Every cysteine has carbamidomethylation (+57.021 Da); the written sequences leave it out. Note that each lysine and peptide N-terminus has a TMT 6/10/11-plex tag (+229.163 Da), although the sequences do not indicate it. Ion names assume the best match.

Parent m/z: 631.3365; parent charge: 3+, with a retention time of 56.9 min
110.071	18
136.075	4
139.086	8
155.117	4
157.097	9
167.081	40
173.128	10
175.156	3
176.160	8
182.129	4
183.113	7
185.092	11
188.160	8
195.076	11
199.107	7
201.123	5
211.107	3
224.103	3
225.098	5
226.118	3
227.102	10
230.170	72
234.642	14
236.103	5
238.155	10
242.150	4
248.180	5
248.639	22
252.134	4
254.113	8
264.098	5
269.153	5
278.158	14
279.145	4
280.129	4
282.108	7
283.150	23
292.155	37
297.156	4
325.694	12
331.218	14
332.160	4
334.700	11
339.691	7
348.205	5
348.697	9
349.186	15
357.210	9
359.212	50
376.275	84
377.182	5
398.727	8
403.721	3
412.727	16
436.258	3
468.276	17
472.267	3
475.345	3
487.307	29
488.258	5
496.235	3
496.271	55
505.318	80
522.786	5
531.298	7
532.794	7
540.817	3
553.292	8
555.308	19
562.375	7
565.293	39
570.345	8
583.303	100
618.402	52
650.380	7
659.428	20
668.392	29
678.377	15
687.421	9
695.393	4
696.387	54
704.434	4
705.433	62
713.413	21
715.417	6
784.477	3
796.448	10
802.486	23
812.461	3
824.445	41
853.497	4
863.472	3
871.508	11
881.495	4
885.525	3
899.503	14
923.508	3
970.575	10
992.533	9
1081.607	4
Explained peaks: imm H 110.07, internal PS-CO 157.10, internal PS-H2O 167.08, internal SL-CO 173.13, internal SL-H2O 183.11, internal PS 185.09, internal SL 201.12, internal HS 225.10, tag ion 230.17, internal LQ 242.15, b2²⁺ 248.64, b3-H2O²⁺ 283.15, b3²⁺ 292.16, a1 331.22, b4-H2O²⁺ 339.69, b4²⁺ 348.70, b1 359.21, y1 376.28, b5-H2O²⁺ 403.72, b5²⁺ 412.73, y6-H3PO4²⁺ 436.26, a2 468.28, y2-H2O 487.31, b2 496.27, y2 505.32, a3 555.31, b3-H2O 565.29, b3 583.30, y3 618.40, a4 668.39, b4-H2O 678.38, y4-H2O 687.42, b4 696.39, y4 705.43, y5-H2O 784.48, a5 796.45, y5 802.49, b5 824.45, y6-H3PO4 871.51, b6 923.51, y7-H3PO4 970.58, b7-H3PO4 992.53
Potential peptides:
1. EHSLQVS(+79.97)PSLEK, 0.99
Formula: C74[13C]8H137N18[15N]2O28P
Mass error: +1.0 ppm
Explained intensity: 74%
Bonds covered: 11 of 11
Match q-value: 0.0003
Source protein: Kinesin-like protein KIF20A (KIF20A, O95235)
Protein positions: 526-537
Neutral mass: 1890.988 Da

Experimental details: Sampled organism(s): Homo sapiens. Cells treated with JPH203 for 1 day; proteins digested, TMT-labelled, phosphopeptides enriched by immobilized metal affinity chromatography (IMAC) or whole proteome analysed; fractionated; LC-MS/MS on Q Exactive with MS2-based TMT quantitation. Recorded for this sample: strain: KKU-100; material: biliary tract cancer cells; extract: IMAC phosphopeptide enrichment. The peptides result from digestion with trypsin. Data were collected on Q Exactive.